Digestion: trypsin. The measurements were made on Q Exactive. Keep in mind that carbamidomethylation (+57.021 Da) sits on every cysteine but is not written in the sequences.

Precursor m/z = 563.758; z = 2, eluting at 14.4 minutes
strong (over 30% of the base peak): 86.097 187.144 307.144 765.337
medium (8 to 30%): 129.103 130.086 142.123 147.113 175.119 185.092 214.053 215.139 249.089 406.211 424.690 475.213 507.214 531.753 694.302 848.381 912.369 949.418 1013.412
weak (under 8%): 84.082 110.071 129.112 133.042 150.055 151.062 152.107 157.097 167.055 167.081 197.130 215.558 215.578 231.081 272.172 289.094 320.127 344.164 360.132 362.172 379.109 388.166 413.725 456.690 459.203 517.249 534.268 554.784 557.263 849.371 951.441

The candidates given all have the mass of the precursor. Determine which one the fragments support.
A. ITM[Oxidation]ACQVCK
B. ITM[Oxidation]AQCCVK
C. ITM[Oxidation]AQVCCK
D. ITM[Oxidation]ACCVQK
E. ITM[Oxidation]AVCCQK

(A)
Matched b and y ions by option: 12 for A, 10 for B, 10 for C, 10 for D and 9 for E.

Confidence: very high
Peaks accounted for: y1 147.11; y2 307.14; y3 406.21; y4 534.27; y5 694.30; y6 765.34; y7 912.37; y7^2+ 456.69; y8 1013.41; y8^2+ 507.21; b2 215.14; b3 362.17; y1-H2O 129.10; y1-NH3 130.09; y4-NH3 517.25; y7-CH4SO^2+ 424.69; y8-CH4SO 949.42; y8-CH4SO^2+ 475.21; b2-H2O 197.13; b3-H2O 344.16; a2 187.14; precursor-CH4SO^2+ 531.75; internal-TM[Oxidation]-H2O 231.08; internal-TM[Oxidation] 249.09; internal-CQ 289.09; internal-TM[Oxidation]A 320.13; internal-ACQ 360.13; internal-M[Oxidation]AC 379.11; internal-CQV 388.17; internal-ACQV 459.20; K-NH3 immonium 84.08; L/I immonium 86.10; C(cam) immonium 133.04